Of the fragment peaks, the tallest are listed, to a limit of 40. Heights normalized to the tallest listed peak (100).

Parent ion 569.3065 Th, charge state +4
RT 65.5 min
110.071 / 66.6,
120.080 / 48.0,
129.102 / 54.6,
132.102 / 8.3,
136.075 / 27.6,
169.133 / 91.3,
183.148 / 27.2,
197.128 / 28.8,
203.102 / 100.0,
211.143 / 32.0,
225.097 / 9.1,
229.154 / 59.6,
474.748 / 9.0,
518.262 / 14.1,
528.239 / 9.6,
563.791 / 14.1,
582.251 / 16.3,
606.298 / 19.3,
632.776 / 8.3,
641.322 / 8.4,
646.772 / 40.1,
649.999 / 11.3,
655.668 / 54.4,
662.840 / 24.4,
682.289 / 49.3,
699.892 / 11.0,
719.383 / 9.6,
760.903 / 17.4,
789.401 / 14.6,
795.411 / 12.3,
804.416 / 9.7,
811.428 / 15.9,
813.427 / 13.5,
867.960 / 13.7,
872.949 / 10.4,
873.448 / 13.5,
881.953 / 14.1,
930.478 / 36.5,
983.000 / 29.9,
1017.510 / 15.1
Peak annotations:
m/z 110.071: imm H
m/z 136.075: imm Y
m/z 169.133: int(PV-CO)
m/z 183.148: a2
m/z 197.128: int(PV)
m/z 203.102: y2
m/z 211.143: b2
m/z 225.097: int(SH)
m/z 474.748: y9^2+
m/z 518.262: y10^2+
m/z 528.239: y5
m/z 641.322: y6
m/z 655.668: y17^3+
m/z 760.903: b13^2+
m/z 811.428: y8
m/z 930.478: y9-H2O
m/z 983.000: y17^2+
m/z 1017.510: y10-H2O
First choice: LPVPVIRWYDSHGLITSHPS - 0.90
Mods: none | Precursor mass error: +0.5 ppm | Explained intensity: 55% | Bonds covered: 9 of 19 | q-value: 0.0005 | Organism: Homo sapiens | Observed mass: 2273.197 Da

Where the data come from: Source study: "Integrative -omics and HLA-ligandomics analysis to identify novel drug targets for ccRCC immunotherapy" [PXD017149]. Sample source (organism): Homo sapiens. Enzyme field: none; sample not digested. Peptides were fragmented with HCD and the spectra were recorded on LTQ Orbitrap.